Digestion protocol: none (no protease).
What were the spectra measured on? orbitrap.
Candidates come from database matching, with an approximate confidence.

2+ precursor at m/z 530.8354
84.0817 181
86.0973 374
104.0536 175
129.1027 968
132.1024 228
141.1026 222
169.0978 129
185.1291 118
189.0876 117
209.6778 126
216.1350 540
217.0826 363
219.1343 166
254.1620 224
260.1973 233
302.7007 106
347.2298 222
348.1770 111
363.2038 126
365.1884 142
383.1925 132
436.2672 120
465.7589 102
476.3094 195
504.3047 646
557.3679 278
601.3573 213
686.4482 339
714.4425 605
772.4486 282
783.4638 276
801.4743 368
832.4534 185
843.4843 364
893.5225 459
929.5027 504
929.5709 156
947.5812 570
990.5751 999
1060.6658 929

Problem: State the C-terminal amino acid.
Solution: Leucine or isoleucine, i.e. L/I.

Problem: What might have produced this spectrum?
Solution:
1. RPHIPISKL: 99%

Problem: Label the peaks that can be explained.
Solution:
ion	m/z
imm K-NH3	84.0817
imm L/I	86.0973
y1	132.1024
b2	254.1620
y2	260.1973
y3	347.2298
a4	476.3094
b4	504.3047
y5	557.3679
b5	601.3573
a6	686.4482
b6	714.4425
b7-H2O	783.4638
b7	801.4743
b8	929.5709
precursor	1060.6658

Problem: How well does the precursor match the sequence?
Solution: By calculation the m/z is 530.8349, which means an error of +0.9 ppm.